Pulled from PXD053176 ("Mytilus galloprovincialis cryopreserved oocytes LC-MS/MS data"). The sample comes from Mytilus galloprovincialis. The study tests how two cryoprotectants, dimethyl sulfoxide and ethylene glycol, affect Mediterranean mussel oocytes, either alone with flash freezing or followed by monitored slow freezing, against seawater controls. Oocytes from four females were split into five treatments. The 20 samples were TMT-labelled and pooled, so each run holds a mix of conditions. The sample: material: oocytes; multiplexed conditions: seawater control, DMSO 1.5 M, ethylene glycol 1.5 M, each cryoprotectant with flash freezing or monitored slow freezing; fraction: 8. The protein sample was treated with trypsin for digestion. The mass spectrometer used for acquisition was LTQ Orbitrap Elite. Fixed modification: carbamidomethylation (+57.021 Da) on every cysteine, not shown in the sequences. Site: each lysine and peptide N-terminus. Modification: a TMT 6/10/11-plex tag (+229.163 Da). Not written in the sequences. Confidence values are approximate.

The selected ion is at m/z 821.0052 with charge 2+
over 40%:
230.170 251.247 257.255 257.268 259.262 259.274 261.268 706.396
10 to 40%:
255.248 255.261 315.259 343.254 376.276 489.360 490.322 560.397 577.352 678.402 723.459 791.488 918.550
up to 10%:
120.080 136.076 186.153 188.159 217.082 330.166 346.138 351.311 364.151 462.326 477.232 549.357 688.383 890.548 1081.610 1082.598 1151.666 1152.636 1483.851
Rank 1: LFSELVYALK - 0.99
Chemical formula: C74[13C]8H131N13[15N]2O19 | Monoisotopic mass: 1639.9955 Da | Precursor error: +0.2 ppm | Share of listed intensity explained: 44% | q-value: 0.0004 | Neutral mass: 1639.996 Da | Order not shown by the fragments: L5-V6
Annotated peaks:
120.08  imm. F
136.08  imm. Y
230.17  whole tag
315.26  a1
330.17  SEL internal
343.25  b1
346.14  FSE-H2O internal
364.15  FSE internal
376.28  y1
462.33  a2
477.23  FSEL internal
489.36  y2
490.32  b2
549.36  a3
560.40  y3
577.35  b3
678.40  a4
688.38  b4-H2O
706.40  b4
723.46  y4
890.55  a6
918.55  b6
1081.61  b7